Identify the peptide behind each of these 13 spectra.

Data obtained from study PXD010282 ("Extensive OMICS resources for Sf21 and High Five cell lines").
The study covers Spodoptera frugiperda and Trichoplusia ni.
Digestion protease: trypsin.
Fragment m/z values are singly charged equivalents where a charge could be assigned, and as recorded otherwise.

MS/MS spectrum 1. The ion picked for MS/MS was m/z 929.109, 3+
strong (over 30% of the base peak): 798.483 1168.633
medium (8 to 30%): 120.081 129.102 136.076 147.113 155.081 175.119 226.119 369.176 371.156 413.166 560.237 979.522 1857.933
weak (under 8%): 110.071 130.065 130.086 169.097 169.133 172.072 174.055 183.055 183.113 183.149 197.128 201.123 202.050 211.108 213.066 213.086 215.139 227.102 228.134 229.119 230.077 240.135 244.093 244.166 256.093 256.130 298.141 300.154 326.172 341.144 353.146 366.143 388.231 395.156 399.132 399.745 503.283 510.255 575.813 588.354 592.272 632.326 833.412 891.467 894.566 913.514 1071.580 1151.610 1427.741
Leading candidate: LC(+57.02)DALWGADLDN(+0.98)DGVPGTDPLSIVNR at M+1
Probability correct: 85%
Competing matches: another sequence or form - 15%
Peak labels:
175.119 → y1
388.231 → y3
798.483 → y7
399.745 → y7 2+
913.514 → y8
1071.580 → y10
1168.633 → y11
1151.610 → y11-NH3
575.813 → y11-H2O 2+
155.081 → int PG
169.133 → int VP-CO
183.113 → int LS-H2O
197.128 → int VP
201.123 → int LS
213.086 → int DP
229.119 → int DL
244.093 → int GAD
256.130 → int PGT
300.154 → int DAL
326.172 → int DPL
369.176 → int DGVP
371.156 → int PGTD

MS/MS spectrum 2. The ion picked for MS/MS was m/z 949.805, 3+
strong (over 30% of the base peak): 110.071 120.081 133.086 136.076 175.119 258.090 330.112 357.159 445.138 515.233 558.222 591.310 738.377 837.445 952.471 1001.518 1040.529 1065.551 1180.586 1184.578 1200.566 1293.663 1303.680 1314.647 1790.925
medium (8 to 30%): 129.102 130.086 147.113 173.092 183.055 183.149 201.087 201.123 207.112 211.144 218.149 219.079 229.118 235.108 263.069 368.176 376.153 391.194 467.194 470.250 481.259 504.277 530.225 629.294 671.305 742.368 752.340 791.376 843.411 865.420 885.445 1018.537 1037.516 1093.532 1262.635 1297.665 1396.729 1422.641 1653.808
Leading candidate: EAM(+15.99)DLIVMHPSEAILDLDVFSLSER at M+1
Probability correct: 99%
Peak labels:
175.119 → y1
391.194 → y3
504.277 → y4
591.310 → y5
738.377 → y6
837.445 → y7
952.471 → y8
1065.551 → y9
1180.586 → y10
1293.663 → y11
1790.925 → y16
201.087 → b2
1314.647 → y23-H2O 2+
330.112 → b3-H2O
445.138 → b4-H2O
558.222 → b5-H2O
671.305 → b6-H2O
1422.641 → b13-H2O
173.092 → a2
201.123 → int SL
207.112 → int FS-CO
219.079 → int AM(+15.99)
229.118 → int DL
235.108 → int FS
263.069 → int M(+15.99)D
368.176 → int VMH
376.153 → int M(+15.99)DL
481.259 → int IVMH
110.071 → immonium H
120.081 → immonium F

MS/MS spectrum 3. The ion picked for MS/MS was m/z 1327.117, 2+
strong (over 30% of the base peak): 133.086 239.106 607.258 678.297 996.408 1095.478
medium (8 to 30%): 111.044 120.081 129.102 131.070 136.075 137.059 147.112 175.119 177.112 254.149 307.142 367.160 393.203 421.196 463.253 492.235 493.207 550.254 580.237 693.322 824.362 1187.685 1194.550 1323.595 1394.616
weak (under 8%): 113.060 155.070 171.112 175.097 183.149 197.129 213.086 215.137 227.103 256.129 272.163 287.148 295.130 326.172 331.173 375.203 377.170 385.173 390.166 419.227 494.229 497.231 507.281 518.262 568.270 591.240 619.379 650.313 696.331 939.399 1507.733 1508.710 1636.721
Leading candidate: LGLTNGSGGPYELAEVVGDMLSGEC(+57.02)K
Probability correct: 90%
Peak labels:
147.112 → y1
307.142 → y2
493.207 → y4
580.237 → y5
693.322 → y6
824.362 → y7
939.399 → y8
996.408 → y9
1095.478 → y10
1194.550 → y11
1323.595 → y12
1394.616 → y13
171.112 → b2
129.102 → y1-H2O
390.166 → int PYE
136.075 → immonium Y

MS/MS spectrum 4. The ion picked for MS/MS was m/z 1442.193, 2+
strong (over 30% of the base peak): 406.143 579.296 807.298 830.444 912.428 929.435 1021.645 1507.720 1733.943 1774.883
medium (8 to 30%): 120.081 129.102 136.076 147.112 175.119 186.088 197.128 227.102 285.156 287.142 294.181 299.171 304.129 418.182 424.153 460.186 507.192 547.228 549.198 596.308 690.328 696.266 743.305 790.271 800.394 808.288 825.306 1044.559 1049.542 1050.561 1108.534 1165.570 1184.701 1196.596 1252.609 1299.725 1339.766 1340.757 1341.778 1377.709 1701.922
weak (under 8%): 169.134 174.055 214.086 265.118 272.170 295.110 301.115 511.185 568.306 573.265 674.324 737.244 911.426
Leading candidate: EFM(+15.99)TDNAVALPGIPGTSGPVGFEPGMFK at M+1
Probability correct: 90%
Peak labels:
147.112 → y1
294.181 → y2
579.296 → y5
912.428 → y8
1165.570 → y11
1252.609 → y12
1507.720 → y15
1774.883 → y18
424.153 → b3
825.306 → b7
129.102 → y1-H2O
690.328 → y6-H2O
406.143 → b3-H2O
507.192 → b4-H2O
737.244 → b6-NH3
807.298 → b7-H2O
808.288 → b7-NH3
169.134 → int PV-CO
186.088 → int NA
197.128 → int PV
227.102 → int EP
285.156 → int NAV
295.110 → int FM(+15.99)
301.115 → int DNA
511.185 → int FM(+15.99)TD
120.081 → immonium F

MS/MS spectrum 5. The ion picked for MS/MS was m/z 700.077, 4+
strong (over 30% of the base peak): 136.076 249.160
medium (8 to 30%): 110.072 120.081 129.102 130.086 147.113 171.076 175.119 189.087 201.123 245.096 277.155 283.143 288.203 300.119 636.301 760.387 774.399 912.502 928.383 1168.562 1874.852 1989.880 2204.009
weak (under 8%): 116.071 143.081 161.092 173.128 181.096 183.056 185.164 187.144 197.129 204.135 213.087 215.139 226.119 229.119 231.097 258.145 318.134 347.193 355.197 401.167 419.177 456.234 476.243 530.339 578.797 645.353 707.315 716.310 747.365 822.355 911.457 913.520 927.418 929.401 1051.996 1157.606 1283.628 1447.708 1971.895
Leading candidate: YISTETLDGENKYDAGEHGLQEAEK
Probability correct: 90%
Peak labels:
147.113 → y1
347.193 → y3
774.399 → y7
911.457 → y8
456.234 → y8 2+
1168.562 → y11
1874.852 → y17
1989.880 → y18
2204.009 → y20
277.155 → b2
129.102 → y1-H2O
130.086 → y1-NH3
258.145 → y2-H2O
249.160 → a2
161.092 → int ST-CO
171.076 → int ST-H2O
173.128 → int IS-CO
187.144 → int TL-CO
189.087 → int ST
197.129 → int TL-H2O
201.123 → int IS
213.087 → int TE-H2O
215.139 → int TL
229.119 → int LD
231.097 → int TE
419.177 → int STET
110.072 → immonium H
136.076 → immonium Y

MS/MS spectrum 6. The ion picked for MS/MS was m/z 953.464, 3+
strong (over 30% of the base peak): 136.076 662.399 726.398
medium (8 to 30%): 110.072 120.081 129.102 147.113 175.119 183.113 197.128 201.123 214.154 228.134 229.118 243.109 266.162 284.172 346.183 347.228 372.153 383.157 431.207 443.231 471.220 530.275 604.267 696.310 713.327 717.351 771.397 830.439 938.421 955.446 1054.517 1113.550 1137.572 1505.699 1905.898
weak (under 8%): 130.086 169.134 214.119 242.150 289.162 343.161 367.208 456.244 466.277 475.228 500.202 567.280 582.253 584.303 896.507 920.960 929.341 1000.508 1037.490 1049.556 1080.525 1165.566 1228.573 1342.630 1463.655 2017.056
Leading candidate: IDINQEQNVISVYNN(+0.98)GC(+57.02)GIPVVM(+15.99)HK
Probability correct: 98%
Peak labels:
147.113 → y1
284.172 → y2
431.207 → y3
530.275 → y4
726.398 → y6
896.507 → y8
1113.550 → y10
1228.573 → y11
1342.630 → y12
1505.699 → y13
229.118 → b2
456.244 → b4
584.303 → b5
955.446 → b8
1054.517 → b9
129.102 → y1-H2O
130.086 → y1-NH3
266.162 → y2-H2O
367.208 → y3-CH4SO
466.277 → y4-CH4SO
662.399 → y6-CH4SO
1049.556 → y10-CH4SO
567.280 → b5-NH3
938.421 → b8-NH3
1037.490 → b9-NH3
201.123 → a2
169.134 → int PV-CO
197.128 → int PV
214.119 → int NV
228.134 → int IN
243.109 → int NQ
343.161 → int DIN
372.153 → int NQE
443.231 → int PVVM(+15.99)
471.220 → int DINQ
110.072 → immonium H
136.076 → immonium Y

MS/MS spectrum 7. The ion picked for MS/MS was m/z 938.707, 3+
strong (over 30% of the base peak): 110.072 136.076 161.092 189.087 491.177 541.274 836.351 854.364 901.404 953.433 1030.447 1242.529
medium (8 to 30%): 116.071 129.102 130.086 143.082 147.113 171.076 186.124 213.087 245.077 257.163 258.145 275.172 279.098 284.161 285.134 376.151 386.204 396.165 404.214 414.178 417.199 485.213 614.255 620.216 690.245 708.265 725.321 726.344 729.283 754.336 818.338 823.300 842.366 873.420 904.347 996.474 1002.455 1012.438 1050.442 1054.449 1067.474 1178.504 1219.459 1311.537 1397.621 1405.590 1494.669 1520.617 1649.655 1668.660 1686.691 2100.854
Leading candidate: STLDEAHFEPDYDENVES(+79.97)DHEQK
Probability correct: 95%
Peak labels:
147.113 → y1
275.172 → y2
404.214 → y3
541.274 → y4
823.300 → y6
189.087 → b2
417.199 → b4
754.336 → b7
901.404 → b8
1030.447 → b9
1242.529 → b11
1405.590 → b12
1520.617 → b13
1649.655 → b14
129.102 → y1-H2O
130.086 → y1-NH3
257.163 → y2-H2O
258.145 → y2-NH3
386.204 → y3-H2O
725.321 → y6-H3PO4
854.364 → y7-H3PO4
953.433 → y8-H3PO4
1067.474 → y9-H3PO4
1311.537 → y11-H3PO4
1686.691 → y14-H3PO4
1050.442 → y17-H3PO4 2+
171.076 → b2-H2O
284.161 → b3-H2O
1012.438 → b9-H2O
161.092 → a2
726.344 → a7
1002.455 → a9
213.087 → int PD
245.077 → int DE
279.098 → int DY
285.134 → int HF
376.151 → int PDY
396.165 → int HFE-H2O
414.178 → int HFE
485.213 → int EAHF
491.177 → int PDYD
620.216 → int PDYDE
110.072 → immonium H
136.076 → immonium Y

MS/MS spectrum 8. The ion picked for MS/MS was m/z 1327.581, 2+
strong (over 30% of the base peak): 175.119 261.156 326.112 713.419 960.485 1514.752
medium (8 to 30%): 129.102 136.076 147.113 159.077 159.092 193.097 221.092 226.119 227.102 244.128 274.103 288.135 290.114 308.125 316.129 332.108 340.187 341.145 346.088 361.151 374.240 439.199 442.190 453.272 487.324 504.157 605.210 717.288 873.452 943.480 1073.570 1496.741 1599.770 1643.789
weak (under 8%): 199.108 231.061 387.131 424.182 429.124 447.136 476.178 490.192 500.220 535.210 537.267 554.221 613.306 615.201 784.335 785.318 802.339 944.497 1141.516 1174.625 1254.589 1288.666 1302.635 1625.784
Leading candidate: GYSADN(+0.98)DTWEPENTLSC(+57.02)PELINK
Probability correct: 95%
Peak labels:
147.113 → y1
261.156 → y2
374.240 → y3
487.324 → y4
713.419 → y6
873.452 → y7
960.485 → y8
1073.570 → y9
1174.625 → y10
1288.666 → y11
1514.752 → y13
1643.789 → y14
221.092 → b2
308.125 → b3
129.102 → y1-H2O
244.128 → y2-NH3
1496.741 → y13-H2O
1625.784 → y14-H2O
290.114 → b3-H2O
361.151 → b4-H2O
476.178 → b5-H2O
193.097 → a2
159.077 → int SA
199.108 → int EP-CO
227.102 → int EP
231.061 → int DN(+0.98)
274.103 → int SAD
288.135 → int TW
316.129 → int WE
332.108 → int N(+0.98)DT
340.187 → int PEL
341.145 → int PEN
346.088 → int DN(+0.98)D
387.131 → int C(+57.02)PE
442.190 → int PENT
447.136 → int DN(+0.98)DT
453.272 → int PELI
500.220 → int C(+57.02)PEL
136.076 → immonium Y
159.092 → immonium W

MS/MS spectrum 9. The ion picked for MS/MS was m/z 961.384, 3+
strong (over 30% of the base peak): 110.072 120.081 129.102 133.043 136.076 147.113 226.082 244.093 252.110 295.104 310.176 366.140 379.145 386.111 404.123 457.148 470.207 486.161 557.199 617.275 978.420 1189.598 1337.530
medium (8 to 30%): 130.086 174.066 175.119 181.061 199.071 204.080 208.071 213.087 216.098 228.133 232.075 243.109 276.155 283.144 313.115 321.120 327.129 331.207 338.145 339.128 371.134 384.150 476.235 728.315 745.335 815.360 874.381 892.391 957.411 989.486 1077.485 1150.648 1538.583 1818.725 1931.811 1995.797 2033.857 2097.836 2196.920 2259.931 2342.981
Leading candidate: ENC(+57.02)AFYTLTENHGC(+57.02)YM(+15.99)EQFC(+57.02)YK at M+1
Probability correct: 98%
Peak labels:
147.113 → y1
310.176 → y2
470.207 → y3
617.275 → y4
745.335 → y5
874.381 → y6
1538.583 → y11
1995.797 → y15
2259.931 → y17
244.093 → b2
404.123 → b3
129.102 → y1-H2O
130.086 → y1-NH3
957.411 → y7-CH4SO
1337.530 → y10-CH4SO
1818.725 → y14-CH4SO
1931.811 → y15-CH4SO
2342.981 → y18-CH4SO
226.082 → b2-H2O
386.111 → b3-H2O
457.148 → b4-H2O
216.098 → a2
204.080 → int C(+57.02)A-CO
232.075 → int C(+57.02)A
252.110 → int NH
379.145 → int C(+57.02)AF
110.072 → immonium H
120.081 → immonium F
133.043 → immonium C(cam)
136.076 → immonium Y

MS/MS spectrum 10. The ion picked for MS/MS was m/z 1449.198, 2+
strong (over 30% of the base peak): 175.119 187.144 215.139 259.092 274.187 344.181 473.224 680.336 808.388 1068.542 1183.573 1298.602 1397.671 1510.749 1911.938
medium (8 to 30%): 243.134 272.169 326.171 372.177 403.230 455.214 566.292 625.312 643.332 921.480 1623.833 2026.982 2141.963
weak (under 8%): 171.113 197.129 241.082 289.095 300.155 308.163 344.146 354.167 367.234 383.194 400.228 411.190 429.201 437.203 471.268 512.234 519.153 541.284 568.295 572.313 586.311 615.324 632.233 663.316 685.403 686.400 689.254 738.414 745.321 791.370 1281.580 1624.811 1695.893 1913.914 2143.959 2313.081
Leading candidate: TLEEIGLN(+0.98)DGC(+57.02)ALLVDDFLQNYEVR
Probability correct: 90%
Peak labels:
175.119 → y1
274.187 → y2
403.230 → y3
566.292 → y4
680.336 → y5
808.388 → y6
921.480 → y7
1068.542 → y8
1183.573 → y9
1298.602 → y10
1397.671 → y11
1510.749 → y12
1623.833 → y13
1911.938 → y16
2141.963 → y18
215.139 → b2
344.181 → b3
473.224 → b4
586.311 → b5
643.332 → b6
663.316 → y5-NH3
791.370 → y6-NH3
1281.580 → y10-NH3
197.129 → b2-H2O
326.171 → b3-H2O
455.214 → b4-H2O
568.295 → b5-H2O
625.312 → b6-H2O
738.414 → b7-H2O
187.144 → a2
171.113 → int IG
241.082 → int EE-H2O
243.134 → int LE
259.092 → int EE
289.095 → int GC(+57.02)A
300.155 → int EIG
344.146 → int LN(+0.98)D
354.167 → int LEE-H2O
372.177 → int LEE
429.201 → int EEIG

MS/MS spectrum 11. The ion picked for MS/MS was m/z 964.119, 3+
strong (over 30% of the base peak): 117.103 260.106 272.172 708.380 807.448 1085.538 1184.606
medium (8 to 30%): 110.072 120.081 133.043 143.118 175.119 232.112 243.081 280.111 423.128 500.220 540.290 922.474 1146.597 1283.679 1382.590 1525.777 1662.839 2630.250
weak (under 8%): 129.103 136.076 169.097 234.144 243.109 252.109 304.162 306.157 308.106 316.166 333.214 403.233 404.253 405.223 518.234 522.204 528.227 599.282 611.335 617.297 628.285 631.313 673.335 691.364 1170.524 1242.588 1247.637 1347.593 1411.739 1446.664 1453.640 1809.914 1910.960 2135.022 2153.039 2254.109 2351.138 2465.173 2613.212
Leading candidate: VC(+57.02)FDNTNQTFHNQVVYDVPAHVER at M+1
Probability correct: 98%
Peak labels:
175.119 → y1
304.162 → y2
403.233 → y3
540.290 → y4
708.380 → y6
807.448 → y7
922.474 → y8
1085.538 → y9
1184.606 → y10
1283.679 → y11
1411.739 → y12
1525.777 → y13
1662.839 → y14
1809.914 → y15
1910.960 → y16
2153.039 → y18
2254.109 → y19
2630.250 → y22
260.106 → b2
522.204 → b4
2351.138 → y20-NH3
2465.173 → y21-H2O
2613.212 → y22-NH3
232.112 → a2
169.097 → int PA
243.109 → int NQ
252.109 → int HN
280.111 → int C(+57.02)F-CO
306.157 → int PAH
308.106 → int C(+57.02)F
405.223 → int VPAH
110.072 → immonium H
120.081 → immonium F
133.043 → immonium C(cam)
136.076 → immonium Y

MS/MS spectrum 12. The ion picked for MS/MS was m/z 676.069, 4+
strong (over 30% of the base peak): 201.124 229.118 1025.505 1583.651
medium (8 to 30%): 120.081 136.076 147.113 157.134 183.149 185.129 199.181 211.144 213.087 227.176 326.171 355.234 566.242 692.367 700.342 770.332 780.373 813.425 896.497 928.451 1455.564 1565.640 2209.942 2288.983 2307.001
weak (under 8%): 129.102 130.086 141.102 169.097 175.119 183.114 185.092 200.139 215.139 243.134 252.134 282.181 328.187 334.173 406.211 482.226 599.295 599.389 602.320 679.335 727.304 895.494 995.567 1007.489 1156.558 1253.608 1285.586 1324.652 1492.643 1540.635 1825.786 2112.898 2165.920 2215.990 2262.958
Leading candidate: LAPLPPGTELEPAYASEFTLC(+57.02)C(+57.02)VK with a calcium ion in place of two protons (+37.947 Da) (unlocalised)
Probability correct: 90%
Peak labels:
147.113 → y1
406.211 → y3
566.242 → y4
679.335 → y5
780.373 → y6
1825.786 → y15
2112.898 → y18
2209.942 → y19
2307.001 → y20
185.129 → b2
282.181 → b3
1156.558 → b11
1253.608 → b12
1324.652 → b13
129.102 → y1-H2O
130.086 → y1-NH3
2288.983 → y20-H2O
1285.586 → y23-H2O 2+
157.134 → a2
252.134 → int PPG
482.226 → int PPGTE
120.081 → immonium F
136.076 → immonium Y

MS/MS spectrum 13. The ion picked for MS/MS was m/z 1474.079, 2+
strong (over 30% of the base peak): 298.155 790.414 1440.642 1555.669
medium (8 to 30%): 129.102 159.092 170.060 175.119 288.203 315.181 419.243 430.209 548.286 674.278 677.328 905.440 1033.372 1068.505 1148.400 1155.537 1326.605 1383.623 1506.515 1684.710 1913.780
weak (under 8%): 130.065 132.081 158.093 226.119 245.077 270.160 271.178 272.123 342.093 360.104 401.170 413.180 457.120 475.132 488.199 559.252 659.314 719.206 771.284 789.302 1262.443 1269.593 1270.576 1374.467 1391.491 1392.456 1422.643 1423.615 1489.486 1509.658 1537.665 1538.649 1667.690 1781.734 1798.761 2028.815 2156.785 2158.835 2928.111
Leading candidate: WKDEDDEDDNEN(+0.98)GGGNSYDIEEMLR at M+1
Probability correct: 90%
Peak labels:
175.119 → y1
288.203 → y2
419.243 → y3
548.286 → y4
677.328 → y5
790.414 → y6
905.440 → y7
1068.505 → y8
1155.537 → y9
1326.605 → y11
1383.623 → y12
1440.642 → y13
1555.669 → y14
1684.710 → y15
1798.761 → y16
1913.780 → y17
2028.815 → y18
315.181 → b2
430.209 → b3
559.252 → b4
674.278 → b5
789.302 → b6
1033.372 → b8
1148.400 → b9
1262.443 → b10
1391.491 → b11
1506.515 → b12
158.093 → y1-NH3
271.178 → y2-NH3
659.314 → y5-H2O
1422.643 → y13-H2O
1423.615 → y13-NH3
1537.665 → y14-H2O
1538.649 → y14-NH3
1667.690 → y15-NH3
1781.734 → y16-NH3
298.155 → b2-NH3
413.180 → b3-NH3
1374.467 → b11-NH3
1489.486 → b12-NH3
245.077 → int DE
342.093 → int DED-H2O
360.104 → int DED
475.132 → int DEDD
488.199 → int KDED
159.092 → immonium W